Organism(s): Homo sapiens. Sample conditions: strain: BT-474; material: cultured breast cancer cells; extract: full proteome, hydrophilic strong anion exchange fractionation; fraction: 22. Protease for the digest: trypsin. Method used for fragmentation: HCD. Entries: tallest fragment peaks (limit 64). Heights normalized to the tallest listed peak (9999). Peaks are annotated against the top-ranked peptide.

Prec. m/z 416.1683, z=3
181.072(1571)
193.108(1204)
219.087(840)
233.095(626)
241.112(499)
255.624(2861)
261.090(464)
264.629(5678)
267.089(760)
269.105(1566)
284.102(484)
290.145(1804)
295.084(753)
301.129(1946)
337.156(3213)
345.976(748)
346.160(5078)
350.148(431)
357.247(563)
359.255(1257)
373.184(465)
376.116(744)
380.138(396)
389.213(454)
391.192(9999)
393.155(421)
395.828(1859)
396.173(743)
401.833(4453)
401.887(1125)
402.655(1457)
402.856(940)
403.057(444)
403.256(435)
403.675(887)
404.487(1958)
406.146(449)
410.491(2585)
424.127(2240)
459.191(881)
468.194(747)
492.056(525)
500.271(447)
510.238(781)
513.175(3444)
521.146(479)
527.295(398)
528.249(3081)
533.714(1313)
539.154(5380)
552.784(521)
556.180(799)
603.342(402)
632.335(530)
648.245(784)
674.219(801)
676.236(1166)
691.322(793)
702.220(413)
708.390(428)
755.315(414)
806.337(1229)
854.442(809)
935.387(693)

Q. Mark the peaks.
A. 290.145 = y2 +DR, 391.192 = y3 +T, 528.249 = y4 +H, 264.629 = y4²⁺, 346.160 = y5²⁺ +Y, 806.337 = y6 +D, 403.675 = y6²⁺, 935.387 = y7 +E, 468.194 = y7²⁺, 533.714 = y8²⁺ +M, 181.072 = b1 +[Carbamyl]-H, 556.180 = b4 +MED, 373.184 = y3-H2O, 510.238 = y4-H2O, 255.624 = y4-H2O²⁺, 337.156 = y5-H2O²⁺, 459.191 = y7-H2O²⁺, 410.491 = parent-NH3³⁺, 233.095 = internal-ME-CO, 261.090 = internal-ME, 301.129 = internal-YH, 376.116 = internal-MED

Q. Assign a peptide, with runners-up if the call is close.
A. [Carbamyl]-HMEDYHTDR, probability 99%